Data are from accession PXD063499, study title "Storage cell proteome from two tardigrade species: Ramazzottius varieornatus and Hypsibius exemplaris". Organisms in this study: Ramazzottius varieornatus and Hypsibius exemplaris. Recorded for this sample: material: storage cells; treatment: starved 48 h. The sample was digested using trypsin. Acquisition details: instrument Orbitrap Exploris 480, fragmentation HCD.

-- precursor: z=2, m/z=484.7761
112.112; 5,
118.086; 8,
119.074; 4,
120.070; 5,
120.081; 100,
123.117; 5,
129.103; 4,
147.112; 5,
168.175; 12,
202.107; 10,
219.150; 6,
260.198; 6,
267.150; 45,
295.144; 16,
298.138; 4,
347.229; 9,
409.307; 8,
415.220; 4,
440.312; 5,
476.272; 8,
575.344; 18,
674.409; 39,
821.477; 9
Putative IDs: {"FFVVESLK": "firm"}
Mods: none
Formula: C48H73N9O12
Mass error: -0.2 ppm
Share of listed intensity explained: 79%
Bond coverage: 7 of 7
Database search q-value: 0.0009
Protein match: Citrate transport protein (BV898_01024, A0A1W0XCY2)
Location: 227-234
Taxon: Hypsibius exemplaris
Order not fixed by the main ion series: none
Fragment matches: 120.08 [imm. F], 129.10 [y1-18], 147.11 [y1], 260.20 [y2], 267.15 [a2], 295.14 [b2], 347.23 [y3], 415.22 [int VVES], 476.27 [y4], 575.34 [y5], 674.41 [y6], 821.48 [y7]